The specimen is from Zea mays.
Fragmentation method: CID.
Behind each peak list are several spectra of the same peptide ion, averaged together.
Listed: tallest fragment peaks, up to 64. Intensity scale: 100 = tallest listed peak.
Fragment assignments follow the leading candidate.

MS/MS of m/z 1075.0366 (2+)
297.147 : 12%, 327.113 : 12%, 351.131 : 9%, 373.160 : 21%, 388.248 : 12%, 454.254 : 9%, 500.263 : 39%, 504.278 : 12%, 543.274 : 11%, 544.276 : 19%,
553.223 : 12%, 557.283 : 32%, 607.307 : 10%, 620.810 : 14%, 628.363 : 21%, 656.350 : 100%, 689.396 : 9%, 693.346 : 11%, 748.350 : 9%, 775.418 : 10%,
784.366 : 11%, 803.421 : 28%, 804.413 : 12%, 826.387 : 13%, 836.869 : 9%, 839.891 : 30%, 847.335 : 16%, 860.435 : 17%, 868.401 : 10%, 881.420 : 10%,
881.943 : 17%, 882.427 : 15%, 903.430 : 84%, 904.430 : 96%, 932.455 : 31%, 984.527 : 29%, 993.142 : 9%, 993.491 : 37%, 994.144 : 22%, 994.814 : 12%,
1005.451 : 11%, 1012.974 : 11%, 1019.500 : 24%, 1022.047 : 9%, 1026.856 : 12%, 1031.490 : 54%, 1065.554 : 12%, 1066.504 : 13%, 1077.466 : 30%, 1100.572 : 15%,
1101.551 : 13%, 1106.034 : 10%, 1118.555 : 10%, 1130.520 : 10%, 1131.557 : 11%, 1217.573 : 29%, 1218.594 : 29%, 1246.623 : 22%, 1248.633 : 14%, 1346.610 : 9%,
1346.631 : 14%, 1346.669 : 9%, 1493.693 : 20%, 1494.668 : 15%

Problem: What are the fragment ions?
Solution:
ion	m/z
y4	388.248
b5	500.263
b6	557.283
a7	628.363
b7	656.350
a8	775.418
b8	803.421
b8 M+1	804.413
y17²⁺	881.943
y9	903.430
y9 M+1	904.430
b9	932.455
b10	1019.500
y10	1031.490
prec-NH3²⁺	1066.504
b11-H2O	1100.572
b11	1118.555
y12	1217.573
y12 M+1	1218.594
b12	1246.623
y13	1346.631
y14	1493.693

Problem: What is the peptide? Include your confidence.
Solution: TGEVIGVFESVQPSDTDLGAK, probability 99%

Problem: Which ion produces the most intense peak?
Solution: The peak at m/z 656.350 is the ion b7, which here means the first 7 residues (TGEVIGV), charge 1+.

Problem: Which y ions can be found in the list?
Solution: y4, y9, y10, y12, y13, y14 and y17.

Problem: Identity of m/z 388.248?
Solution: The peak at m/z 388.248 comes from y4, that is, the last 4 residues (LGAK), charge 1+.

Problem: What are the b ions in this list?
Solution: b5, b6, b7, b8, b9, b10, b11 and b12.